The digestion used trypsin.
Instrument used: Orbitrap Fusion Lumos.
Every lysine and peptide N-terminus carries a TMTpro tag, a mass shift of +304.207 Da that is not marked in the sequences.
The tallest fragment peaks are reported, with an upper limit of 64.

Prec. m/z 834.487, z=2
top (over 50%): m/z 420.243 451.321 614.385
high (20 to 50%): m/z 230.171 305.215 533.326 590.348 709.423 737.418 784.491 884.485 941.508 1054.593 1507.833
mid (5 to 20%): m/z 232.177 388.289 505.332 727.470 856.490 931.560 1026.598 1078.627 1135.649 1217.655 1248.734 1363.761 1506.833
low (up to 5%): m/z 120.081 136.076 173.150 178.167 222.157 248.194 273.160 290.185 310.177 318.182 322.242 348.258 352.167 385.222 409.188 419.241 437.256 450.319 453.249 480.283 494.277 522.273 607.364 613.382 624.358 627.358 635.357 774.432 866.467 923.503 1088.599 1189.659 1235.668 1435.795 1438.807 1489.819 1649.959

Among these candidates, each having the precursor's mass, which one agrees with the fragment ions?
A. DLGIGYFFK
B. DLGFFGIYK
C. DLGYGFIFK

Candidate B. For the b and y ions, the match counts are 9 for A, 16 for B and 8 for C.

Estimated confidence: 0.99
Labelled peaks: {"120.08": "immonium F", "136.08": "immonium Y", "305.22": "cleaved tag", "318.18": "int. LGF", "352.17": "int. GFF", "409.19": "int. GFFG", "420.24": "b1", "451.32": "y1", "505.33": "a2", "533.33": "b2", "590.35": "b3", "614.39": "y2", "709.42": "a4", "727.47": "y3", "737.42": "b4", "784.49": "y4", "856.49": "a5", "866.47": "b5-H2O", "884.49": "b5", "923.50": "b6-H2O", "931.56": "y5", "941.51": "b6", "1026.60": "a7", "1054.59": "b7", "1078.63": "y6", "1135.65": "y7", "1189.66": "a8", "1217.66": "b8", "1248.73": "y8"}